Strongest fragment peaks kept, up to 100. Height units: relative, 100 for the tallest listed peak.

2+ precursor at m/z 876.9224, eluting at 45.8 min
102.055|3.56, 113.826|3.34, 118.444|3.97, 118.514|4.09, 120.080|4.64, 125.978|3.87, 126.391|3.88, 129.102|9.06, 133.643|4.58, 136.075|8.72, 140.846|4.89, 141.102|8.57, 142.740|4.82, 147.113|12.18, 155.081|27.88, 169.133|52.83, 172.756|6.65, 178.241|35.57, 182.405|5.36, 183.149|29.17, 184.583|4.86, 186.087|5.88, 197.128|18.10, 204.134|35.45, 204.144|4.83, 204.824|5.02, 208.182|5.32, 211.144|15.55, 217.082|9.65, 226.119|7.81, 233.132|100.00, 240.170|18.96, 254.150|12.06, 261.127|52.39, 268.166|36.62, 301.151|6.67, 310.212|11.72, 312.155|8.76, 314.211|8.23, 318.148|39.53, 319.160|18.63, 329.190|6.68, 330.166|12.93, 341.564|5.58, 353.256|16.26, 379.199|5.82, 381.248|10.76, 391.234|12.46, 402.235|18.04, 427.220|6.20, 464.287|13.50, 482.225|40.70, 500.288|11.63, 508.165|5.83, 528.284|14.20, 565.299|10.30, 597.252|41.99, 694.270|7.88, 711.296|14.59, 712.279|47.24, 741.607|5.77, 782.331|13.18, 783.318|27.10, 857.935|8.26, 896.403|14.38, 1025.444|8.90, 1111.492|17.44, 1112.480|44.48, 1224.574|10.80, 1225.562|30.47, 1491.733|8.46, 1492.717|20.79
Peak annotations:
mz,ion
147.113,y1
204.134,y2
319.160,y3
482.225,y4
597.252,y5
712.279,y6
783.318,y7
896.403,y8
1025.444,y9
1112.480,y10
1225.562,y11
1492.717,y14
261.127,b2
318.148,b3
528.284,b5
129.102,y1-H2O
301.151,y3-H2O
694.270,y6-H2O
197.128,b2-CH4SO
254.150,b3-CH4SO
464.287,b5-CH4SO
233.132,a2
500.288,a5
155.081,internal GP
183.149,internal PI-CO
211.144,internal PI
217.082,internal SE
268.166,internal IGP
312.155,internal ISE-H2O
330.166,internal ISE
381.248,internal IGPI
102.055,Imm-E
136.075,Imm-Y
Proposed sequence: M(ox)IGPIISELAN(deam)DYDGK
Estimated probability: 0.95
Runners-up: none found
Modifications: oxidation on M1 and deamidation on N11 | Precursor mass error: +0.8 ppm | Source protein: Thioredoxin (trxA, A0A0H5B082) | Protein's organism: Prevotella intermedia | Precursor neutral mass: 1751.830 Da | Stretches of unproven order: M1-I2, P4-I5

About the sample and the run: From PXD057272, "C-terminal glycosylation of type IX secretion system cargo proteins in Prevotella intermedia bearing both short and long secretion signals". Sample source (organism): Prevotella intermedia ATCC 25611 = DSM 20706. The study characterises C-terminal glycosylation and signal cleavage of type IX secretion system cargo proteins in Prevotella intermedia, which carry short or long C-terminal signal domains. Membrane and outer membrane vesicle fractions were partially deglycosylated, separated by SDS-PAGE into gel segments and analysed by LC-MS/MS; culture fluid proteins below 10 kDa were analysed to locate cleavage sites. Sample conditions: strain: ATCC 25611; medium: brain-heart infusion and tryptic soy broth with hemin, vitamin K and cysteine; time: 24 h growth. Proteins were cut into peptides with trypsin. Data acquired on Orbitrap Fusion Lumos.